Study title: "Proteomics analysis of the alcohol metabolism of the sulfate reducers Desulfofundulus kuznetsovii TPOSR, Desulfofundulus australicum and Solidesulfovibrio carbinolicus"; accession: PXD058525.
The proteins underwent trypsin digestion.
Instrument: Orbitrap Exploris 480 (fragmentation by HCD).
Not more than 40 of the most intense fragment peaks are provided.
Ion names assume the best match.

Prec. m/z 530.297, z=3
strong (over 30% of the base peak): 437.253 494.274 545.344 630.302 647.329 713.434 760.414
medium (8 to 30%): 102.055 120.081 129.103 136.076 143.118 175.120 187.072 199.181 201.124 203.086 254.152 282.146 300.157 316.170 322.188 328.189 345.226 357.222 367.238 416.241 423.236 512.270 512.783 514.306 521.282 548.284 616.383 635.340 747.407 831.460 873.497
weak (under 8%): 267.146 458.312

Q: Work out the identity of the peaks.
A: y1 at 175.120; y3 at 345.226; y4 at 458.312; y5 at 545.344; y6 at 616.383; y7 at 713.434; y7^2+ at 357.222; b7 at 747.407; y9-H2O^2+ at 494.274; internal-DAL at 300.157; imm. E at 102.055; imm. Y at 136.076

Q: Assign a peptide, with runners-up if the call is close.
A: VKDALGYEPASLIGR
Confidence: 99%

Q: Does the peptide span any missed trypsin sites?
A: Cleavage did not occur after K2; the total is 1.

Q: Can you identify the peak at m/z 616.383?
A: The signal at m/z 616.383 is annotated y6: the last 6 residues (ASLIGR), charge 1+.

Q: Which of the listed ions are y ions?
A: y1, y3, y4, y5, y6 and y7.

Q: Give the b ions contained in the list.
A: b7.